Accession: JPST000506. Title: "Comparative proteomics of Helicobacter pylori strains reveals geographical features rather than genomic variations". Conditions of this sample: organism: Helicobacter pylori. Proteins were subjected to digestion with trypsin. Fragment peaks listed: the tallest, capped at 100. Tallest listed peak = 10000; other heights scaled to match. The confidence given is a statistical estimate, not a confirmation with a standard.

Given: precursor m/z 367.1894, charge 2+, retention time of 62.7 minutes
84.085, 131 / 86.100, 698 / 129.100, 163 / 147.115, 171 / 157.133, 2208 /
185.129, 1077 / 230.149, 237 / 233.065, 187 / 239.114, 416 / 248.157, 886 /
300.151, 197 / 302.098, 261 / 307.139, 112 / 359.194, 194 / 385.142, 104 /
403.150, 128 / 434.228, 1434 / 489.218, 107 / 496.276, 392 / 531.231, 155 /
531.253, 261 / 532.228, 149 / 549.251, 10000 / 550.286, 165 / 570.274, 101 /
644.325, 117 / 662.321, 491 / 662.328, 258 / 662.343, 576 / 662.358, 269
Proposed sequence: ALDGETK, firm
Mods: none | Share of listed intensity explained: 82% | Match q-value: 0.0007 | Species: Helicobacter pylori | Observed mass: 732.364 Da | Stretches of unproven order: G4-E5
Peak annotations: {"y1": 147.115, "a2": 157.133, "b2": 185.129, "y2-18": 230.149, "y2": 248.157, "b3": 300.151, "internal DGE": 302.098, "y3-18": 359.194, "internal DGET": 403.150, "y4": 434.228, "y5-18": 531.231, "y5-17": 532.228, "y5": 549.251, "y6-18": 644.325, "y6": 662.343}